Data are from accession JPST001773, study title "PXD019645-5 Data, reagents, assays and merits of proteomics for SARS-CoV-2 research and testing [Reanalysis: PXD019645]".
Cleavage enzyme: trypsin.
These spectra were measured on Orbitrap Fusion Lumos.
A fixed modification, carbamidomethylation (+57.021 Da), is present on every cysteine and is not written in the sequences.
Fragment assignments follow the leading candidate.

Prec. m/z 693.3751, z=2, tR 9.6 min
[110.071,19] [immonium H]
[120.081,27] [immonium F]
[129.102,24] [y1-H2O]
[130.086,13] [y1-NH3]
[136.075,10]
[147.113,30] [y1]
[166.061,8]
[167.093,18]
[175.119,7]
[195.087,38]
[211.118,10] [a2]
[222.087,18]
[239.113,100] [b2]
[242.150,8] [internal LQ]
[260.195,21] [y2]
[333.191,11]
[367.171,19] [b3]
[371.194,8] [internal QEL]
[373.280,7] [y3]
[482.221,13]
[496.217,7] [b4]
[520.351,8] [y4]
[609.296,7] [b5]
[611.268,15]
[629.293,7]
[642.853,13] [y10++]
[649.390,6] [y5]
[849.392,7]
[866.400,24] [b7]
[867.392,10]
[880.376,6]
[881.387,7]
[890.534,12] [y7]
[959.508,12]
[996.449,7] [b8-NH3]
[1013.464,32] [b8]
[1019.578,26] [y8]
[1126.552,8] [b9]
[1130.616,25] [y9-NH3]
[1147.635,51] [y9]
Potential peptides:
1. THQELQEFLLK (very strong, 99%)
Mods: none; Elemental formula: C63H100N16O19; Precursor error: +0.4 ppm; Observed mass: 1384.736 Da; Order not fixed by the main ion series: none